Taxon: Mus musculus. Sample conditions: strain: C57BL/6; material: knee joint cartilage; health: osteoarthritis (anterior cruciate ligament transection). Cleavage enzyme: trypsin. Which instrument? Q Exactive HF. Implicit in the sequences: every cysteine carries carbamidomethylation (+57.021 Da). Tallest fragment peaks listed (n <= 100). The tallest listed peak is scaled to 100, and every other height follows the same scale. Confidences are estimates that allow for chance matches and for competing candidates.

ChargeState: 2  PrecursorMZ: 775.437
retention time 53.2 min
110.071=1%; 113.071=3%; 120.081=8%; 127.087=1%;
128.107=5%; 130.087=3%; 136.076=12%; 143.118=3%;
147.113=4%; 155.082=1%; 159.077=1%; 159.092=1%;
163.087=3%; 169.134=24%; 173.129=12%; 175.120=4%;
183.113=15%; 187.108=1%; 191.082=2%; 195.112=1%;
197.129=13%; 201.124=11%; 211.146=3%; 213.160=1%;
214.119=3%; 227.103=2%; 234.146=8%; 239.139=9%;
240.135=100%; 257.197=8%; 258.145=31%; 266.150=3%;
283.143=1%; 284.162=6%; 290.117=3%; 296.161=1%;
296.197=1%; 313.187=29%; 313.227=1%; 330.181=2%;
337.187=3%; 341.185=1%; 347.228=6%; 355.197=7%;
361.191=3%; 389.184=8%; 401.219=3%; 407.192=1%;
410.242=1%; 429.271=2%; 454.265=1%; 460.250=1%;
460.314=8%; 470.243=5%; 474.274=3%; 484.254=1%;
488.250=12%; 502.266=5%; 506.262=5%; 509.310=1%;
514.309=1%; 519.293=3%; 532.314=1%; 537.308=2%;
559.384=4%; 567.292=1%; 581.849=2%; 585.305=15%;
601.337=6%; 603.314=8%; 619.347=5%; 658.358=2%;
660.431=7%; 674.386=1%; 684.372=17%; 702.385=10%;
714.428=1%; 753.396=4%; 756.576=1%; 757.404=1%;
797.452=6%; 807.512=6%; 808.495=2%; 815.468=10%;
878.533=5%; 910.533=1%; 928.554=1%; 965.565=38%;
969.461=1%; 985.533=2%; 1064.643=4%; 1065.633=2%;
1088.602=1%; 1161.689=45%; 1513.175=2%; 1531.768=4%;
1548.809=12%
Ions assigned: 120.081: imm(F), 130.087: y1-NH3, 147.113: y1, 159.077: internal TG, 169.134: internal PV-CO, 173.129: a2, 183.113: b2-H2O, 187.108: internal VS, 197.129: internal PV, 201.124: b2, 213.160: internal VI, 234.146: y2, 240.135: b3-H2O, 258.145: b3, 266.150: internal PVS-H2O, 284.162: internal PVS, 290.117: internal TGM, 347.228: y3, 355.197: internal PVSA, 361.191: a4, 389.184: b4, 407.192: internal SAFT, 460.314: y4, 502.266: internal PVSAF, 559.384: y5, 567.292: b6-H2O, 585.305: b6, 603.314: internal PVSAFT, 660.431: y6, 878.533: y8, 965.565: y9, 1064.643: y10, 1161.689: y11
Hits: {"VTGMPVSAFTVILSK": "99%"}
PTMs: none
Molecular formula: C71H120N16O20S
Theoretical neutral mass: 1548.8586 Da
Intensity explained: 62%
Bonds covered: 12 of 14
Neutral mass: 1548.859 Da
Residues whose order the peaks leave open: V1-T2, A8-F9